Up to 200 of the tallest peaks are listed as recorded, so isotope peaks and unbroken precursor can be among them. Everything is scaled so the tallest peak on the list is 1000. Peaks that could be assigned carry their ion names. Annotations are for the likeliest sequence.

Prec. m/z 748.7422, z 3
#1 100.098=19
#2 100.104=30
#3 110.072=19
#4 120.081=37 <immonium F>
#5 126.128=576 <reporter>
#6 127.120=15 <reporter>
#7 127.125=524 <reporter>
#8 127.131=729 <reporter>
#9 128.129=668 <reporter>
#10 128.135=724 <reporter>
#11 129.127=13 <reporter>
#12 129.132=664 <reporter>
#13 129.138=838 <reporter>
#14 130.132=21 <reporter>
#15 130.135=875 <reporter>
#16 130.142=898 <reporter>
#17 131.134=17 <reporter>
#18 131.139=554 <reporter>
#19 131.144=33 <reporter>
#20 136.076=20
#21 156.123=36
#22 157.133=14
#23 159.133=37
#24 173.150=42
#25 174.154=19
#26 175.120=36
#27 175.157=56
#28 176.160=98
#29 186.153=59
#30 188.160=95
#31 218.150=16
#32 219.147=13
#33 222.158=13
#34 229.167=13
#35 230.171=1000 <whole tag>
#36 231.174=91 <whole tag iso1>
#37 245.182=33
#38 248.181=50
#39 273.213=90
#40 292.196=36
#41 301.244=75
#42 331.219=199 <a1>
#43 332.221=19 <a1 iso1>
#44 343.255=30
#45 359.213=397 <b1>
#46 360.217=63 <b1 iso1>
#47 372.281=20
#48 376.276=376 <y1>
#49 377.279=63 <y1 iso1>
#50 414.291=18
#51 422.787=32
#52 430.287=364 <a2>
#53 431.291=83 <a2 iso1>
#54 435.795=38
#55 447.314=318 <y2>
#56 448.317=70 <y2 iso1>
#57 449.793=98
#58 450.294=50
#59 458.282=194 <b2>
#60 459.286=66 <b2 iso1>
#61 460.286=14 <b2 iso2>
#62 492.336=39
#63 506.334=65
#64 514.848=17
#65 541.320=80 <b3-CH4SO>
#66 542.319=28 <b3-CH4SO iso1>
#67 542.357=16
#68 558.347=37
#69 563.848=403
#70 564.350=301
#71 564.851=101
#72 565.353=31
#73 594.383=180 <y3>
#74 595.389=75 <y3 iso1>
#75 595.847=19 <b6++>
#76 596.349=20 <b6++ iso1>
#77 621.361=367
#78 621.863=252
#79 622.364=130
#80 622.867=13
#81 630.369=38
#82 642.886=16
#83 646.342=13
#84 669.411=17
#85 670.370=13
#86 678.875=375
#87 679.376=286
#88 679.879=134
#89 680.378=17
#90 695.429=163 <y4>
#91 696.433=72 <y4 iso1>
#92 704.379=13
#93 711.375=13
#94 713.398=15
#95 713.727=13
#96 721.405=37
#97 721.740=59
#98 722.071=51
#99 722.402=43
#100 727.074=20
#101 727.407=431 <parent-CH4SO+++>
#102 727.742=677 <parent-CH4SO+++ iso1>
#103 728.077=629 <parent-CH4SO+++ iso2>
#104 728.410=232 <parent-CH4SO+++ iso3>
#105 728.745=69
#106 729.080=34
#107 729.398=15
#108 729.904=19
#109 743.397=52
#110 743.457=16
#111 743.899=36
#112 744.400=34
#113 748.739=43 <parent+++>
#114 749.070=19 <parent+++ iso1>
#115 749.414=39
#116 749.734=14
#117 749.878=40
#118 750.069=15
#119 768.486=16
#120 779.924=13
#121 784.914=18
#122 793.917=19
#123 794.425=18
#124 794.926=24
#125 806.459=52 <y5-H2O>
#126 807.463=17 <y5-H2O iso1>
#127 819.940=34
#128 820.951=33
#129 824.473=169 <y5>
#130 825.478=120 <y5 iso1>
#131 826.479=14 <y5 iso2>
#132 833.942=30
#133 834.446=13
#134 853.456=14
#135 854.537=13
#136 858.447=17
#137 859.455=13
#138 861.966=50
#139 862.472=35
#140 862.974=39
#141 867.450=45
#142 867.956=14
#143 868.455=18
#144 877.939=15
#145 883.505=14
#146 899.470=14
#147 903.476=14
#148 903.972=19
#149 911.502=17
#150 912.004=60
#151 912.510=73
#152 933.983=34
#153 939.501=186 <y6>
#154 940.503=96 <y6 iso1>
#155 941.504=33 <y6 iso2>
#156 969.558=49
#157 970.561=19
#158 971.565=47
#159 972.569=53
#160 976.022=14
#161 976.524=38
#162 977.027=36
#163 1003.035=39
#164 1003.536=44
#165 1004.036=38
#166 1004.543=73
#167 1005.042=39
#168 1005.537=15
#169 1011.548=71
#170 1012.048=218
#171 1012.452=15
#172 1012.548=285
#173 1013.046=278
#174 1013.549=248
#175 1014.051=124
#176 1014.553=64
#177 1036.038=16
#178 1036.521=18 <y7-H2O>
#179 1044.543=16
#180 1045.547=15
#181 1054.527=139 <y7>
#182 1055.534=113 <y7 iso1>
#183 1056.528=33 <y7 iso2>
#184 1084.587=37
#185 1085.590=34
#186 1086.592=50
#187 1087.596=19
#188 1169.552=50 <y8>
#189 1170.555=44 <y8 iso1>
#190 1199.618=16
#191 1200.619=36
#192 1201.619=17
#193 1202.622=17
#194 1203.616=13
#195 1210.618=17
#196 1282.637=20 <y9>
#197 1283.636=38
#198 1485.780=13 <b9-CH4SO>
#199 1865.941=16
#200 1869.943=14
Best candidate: (tmt)-EVM(ox)K(tmt)LDDDETFAK(tmt) (confidence 99%)
Molecular formula: C90[13C]12H165N18[15N]3O32S
Mass error: +3.7 ppm
Intensity explained: 66%
Bonds covered: 11 of 12
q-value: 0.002
Protein: Supervillin (Svil, Q8K4L3)
Order taken from the database: M3-K4

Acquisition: This one is from Mus musculus. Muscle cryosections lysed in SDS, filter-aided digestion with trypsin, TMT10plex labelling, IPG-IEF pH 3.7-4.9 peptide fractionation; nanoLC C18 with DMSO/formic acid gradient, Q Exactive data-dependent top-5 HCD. Conditions of this sample: strain: C57BL/6 background; material: tibialis anterior muscle; health: mixed: healthy and Duchenne muscular dystrophy models; time: 80 weeks of age; multiplexed genotypes: wild type, mdx, mdx52 (3 mice each); fraction: IEF fraction 27. Protease used: trypsin. Note that the data were acquired on Q Exactive with HCD fragmentation.